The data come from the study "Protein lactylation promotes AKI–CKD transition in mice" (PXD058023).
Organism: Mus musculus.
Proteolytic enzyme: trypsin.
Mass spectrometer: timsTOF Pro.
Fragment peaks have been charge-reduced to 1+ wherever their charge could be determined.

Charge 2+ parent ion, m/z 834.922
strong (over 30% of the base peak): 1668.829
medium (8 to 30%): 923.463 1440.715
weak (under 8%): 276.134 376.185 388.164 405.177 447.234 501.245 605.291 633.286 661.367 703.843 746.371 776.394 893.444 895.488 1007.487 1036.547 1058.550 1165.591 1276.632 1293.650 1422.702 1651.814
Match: DIFQEIFDK[hydroxyisobutyryl]HYK
Confidence in the match: 0.90
Cleavages seen: 8 of 11
Species: Mus musculus
Measured neutral mass: 1667.829 Da
Order not fixed by the main ion series: D1-I2, H10-K12
Fragment matches:
prec 1668.829
y10 1440.715
y6 923.463
y8 1165.591
y7 1036.547
b5 633.286
y9 1293.650
y5 776.394
b6 746.371
y4 661.367
y9-NH3 1276.632
y3 447.234
FQE internal 405.177
b3 376.185
y10-H2O 1422.702
a5 605.291
b7 893.444